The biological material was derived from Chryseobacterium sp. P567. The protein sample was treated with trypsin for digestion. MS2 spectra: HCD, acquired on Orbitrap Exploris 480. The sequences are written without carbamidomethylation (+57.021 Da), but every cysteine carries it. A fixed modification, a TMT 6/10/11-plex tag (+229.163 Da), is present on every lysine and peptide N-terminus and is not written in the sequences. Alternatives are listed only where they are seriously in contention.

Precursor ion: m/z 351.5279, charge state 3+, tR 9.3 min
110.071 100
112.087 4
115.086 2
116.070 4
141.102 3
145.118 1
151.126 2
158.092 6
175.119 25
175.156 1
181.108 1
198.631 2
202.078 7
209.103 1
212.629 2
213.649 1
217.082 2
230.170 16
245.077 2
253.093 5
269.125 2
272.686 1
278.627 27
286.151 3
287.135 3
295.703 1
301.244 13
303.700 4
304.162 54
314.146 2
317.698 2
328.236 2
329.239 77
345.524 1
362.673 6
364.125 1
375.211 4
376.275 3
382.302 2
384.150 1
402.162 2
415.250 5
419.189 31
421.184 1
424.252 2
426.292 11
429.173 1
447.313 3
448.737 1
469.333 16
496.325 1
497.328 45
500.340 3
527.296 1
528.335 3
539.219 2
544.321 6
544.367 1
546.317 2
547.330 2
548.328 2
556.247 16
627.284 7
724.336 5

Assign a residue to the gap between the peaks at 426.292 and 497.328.
Subtraction gives 71.036, which matches the residue mass of alanine (A) (71.037).

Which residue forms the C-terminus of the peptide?
Arginine (R)

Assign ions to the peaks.
175.119 (y1 +R), 304.162 (y2 +E), 419.189 (y3 +D), 556.247 (y4 +H), 278.627 (y4^2+), 627.284 (y5 +A), 314.146 (y5^2+), 724.336 (y6 +P), 362.673 (y6^2+), 329.239 (b1 +V), 426.292 (b2 +P), 497.328 (b3 +A), 317.698 (b4^2+ +H), 375.211 (b5^2+ +D), 158.092 (y1-NH3), 286.151 (y2-H2O), 287.135 (y2-NH3), 402.162 (y3-NH3), 539.219 (y4-NH3), 301.244 (a1), 469.333 (a3), 345.524 (precursor-H2O^3+), 181.108 (int(AH-CO)), 209.103 (int(AH)), 217.082 (int(DE-CO)), 245.077 (int(DE)), 253.093 (int(HD)), 421.184 (int(PAHD)), 110.071 (immonium H), 112.087 (immonium R-NH3), 230.170 (intact tag)

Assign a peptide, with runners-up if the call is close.
VPAHDER [0.99]

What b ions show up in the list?
b1, b2, b3, b4 and b5.

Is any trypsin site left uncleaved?
No missed sites.

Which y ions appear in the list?
y1, y2, y3, y4, y5 and y6.